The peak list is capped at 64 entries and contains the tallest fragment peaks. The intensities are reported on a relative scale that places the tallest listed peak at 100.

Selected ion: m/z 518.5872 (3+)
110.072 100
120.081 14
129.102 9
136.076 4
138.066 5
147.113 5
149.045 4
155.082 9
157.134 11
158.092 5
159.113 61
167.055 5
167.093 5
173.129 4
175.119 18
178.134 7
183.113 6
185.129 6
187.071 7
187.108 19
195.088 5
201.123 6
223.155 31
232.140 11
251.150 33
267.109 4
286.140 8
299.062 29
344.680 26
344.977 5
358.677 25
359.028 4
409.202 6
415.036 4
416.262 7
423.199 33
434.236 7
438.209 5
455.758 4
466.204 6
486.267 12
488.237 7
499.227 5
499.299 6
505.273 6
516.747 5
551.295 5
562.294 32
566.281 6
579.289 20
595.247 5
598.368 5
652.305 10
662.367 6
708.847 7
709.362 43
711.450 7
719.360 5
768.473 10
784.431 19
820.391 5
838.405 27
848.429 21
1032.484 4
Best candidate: HLGDVGHEFGATTGR (confident, 99%)
Formula: C66H100N22O22 | Calculated monoisotopic mass: 1552.7383 Da | Precursor error: +1.0 ppm | Share of listed intensity explained: 57% | Cleavages seen: 12 of 14 | Protein's organism: Aliivibrio salmonicida | Precursor neutral mass: 1552.740 Da | Order taken from the database: G3-D4
Annotated peaks: 175.12 = y1 | 232.14 = y2 | 434.24 = y4 | 505.27 = y5 | 562.29 = y6 | 709.36 = y7 | 838.41 = y8 | 488.24 = y9^2 | 1032.48 = y10 | 516.75 = y10^2 | 566.28 = y11^2 | 652.31 = y13^2 | 708.85 = y14^2 | 251.15 = b2 | 423.20 = b4 | 579.29 = b6 | 358.68 = b7^2 | 158.09 = y1-NH3 | 820.39 = y8-H2O | 223.16 = a2 | 551.30 = a6 | 167.09 = internal-GH-CO | 195.09 = internal-GH | 267.11 = internal-HE | 286.14 = internal-LGD | 110.07 = immonium H | 120.08 = immonium F

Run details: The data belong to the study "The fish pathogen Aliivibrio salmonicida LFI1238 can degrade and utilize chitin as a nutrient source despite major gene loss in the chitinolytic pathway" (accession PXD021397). Material from Aliivibrio salmonicida LFI1238 was analysed. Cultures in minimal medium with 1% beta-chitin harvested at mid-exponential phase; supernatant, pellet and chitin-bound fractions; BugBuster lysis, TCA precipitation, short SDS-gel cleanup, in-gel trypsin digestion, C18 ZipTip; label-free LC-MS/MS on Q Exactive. Sample conditions: strain: LFI1238; medium: minimal medium with 1% beta-chitin as sole carbon source; time: mid-exponential phase. Proteins were cut into peptides with trypsin. MS instrument: Q Exactive | fragmentation: HCD.